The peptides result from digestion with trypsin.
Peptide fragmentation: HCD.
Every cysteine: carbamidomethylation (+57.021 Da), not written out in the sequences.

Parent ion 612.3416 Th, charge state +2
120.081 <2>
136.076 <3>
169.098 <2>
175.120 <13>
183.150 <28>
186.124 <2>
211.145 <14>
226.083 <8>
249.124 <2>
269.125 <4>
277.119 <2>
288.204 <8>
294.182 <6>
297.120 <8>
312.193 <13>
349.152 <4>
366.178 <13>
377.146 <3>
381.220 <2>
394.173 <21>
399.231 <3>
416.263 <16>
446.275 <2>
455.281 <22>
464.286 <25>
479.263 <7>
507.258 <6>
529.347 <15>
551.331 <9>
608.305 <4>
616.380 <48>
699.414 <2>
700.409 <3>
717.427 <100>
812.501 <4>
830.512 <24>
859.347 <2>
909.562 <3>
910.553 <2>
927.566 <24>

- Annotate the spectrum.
  717.427 [y6], 616.380 [y5], 183.150 [internal-PL-CO], 464.286 [y8²⁺], 830.512 [y7], 927.566 [y8], 455.281 [y8-H2O²⁺], 394.173 [b4], 416.263 [y3], 529.347 [y4], 211.145 [internal-PL], 312.193 [internal-PLT], 366.178 [a4], 175.120 [y1], 226.083 [b2], 297.120 [b3], 288.204 [y2], 479.263 [a5], 294.182 [internal-PLT-H2O], 507.258 [b5], 812.501 [y7-H2O], 608.305 [b6], 269.125 [a3], 909.562 [y8-H2O], 377.146 [b4-NH3], 699.414 [y6-H2O], 169.098 [internal-AP]

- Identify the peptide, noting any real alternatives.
  (pyro)-QNAPLTSIQIR
Confidence: 0.99
Other contenders: none in contention

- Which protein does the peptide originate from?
  Protein NEDD1 (NEDD1, Q8NHV4), residues 580 to 590.

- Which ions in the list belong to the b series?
  b2, b3, b4, b5 and b6.

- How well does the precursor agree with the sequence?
  The calculated value is m/z 612.3408, and the resulting error is +1.4 ppm.

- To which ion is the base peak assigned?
  m/z 717.427 is assigned as y6, that is, the last 6 residues (TSIQIR), charge 1+.